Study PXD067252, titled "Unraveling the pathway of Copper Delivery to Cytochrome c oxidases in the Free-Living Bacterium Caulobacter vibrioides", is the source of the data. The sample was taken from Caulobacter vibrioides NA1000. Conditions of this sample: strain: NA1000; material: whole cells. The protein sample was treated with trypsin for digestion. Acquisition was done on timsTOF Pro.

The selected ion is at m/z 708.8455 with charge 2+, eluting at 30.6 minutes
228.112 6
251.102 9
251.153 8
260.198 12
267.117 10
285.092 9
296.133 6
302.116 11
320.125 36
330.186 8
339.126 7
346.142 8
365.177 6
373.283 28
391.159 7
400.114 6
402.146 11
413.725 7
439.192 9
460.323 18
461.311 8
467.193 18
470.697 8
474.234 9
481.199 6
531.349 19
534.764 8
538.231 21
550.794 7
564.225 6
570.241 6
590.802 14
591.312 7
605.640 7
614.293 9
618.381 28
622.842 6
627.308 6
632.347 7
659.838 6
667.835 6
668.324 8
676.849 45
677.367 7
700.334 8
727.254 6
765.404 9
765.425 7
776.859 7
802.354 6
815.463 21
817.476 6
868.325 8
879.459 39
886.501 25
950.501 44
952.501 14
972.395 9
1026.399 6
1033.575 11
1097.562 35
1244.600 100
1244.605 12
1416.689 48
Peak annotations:
260.198	y2+ +IK
373.283	y3+ +L
531.349	y5+ +AS
618.381	y6+ +S
765.425	y7+ +M[Oxidation]
879.459	y8+ +N
950.501	y9+ +A
1097.562	y10+ +F
1244.600	y11+ +M[Oxidation]
320.125	b3+ +TAM[Oxidation]
467.193	b4+ +F
538.231	b5+ +A
815.463	y8-CH4SO+
886.501	y9-CH4SO+
614.293	y11-NH3++
302.116	b3-H2O+
474.234	b5-CH4SO+
868.325	b8-H2O+
1026.399	b10-H2O+
676.849	precursor-CH4SO++
700.334	precursor-NH3++
1416.689	precursor+
Candidate peptides: {"TAM[Oxidation]FANM[Oxidation]SASLIK": "99%"}
Modifications: oxidation on M3 and oxidation on M7 | Chemical formula: C60H101N15O20S2 | Precursor error: -1.7 ppm | Matched intensity: 63% | Bonds covered: 9 of 12 | From protein: Large ribosomal subunit protein bL17 (rplQ, B8H4G0) | Position in protein: 18-30 | Precursor neutral mass: 1415.676 Da | Residues the ladder does not order: T1-A2, A9-S10, I12-K13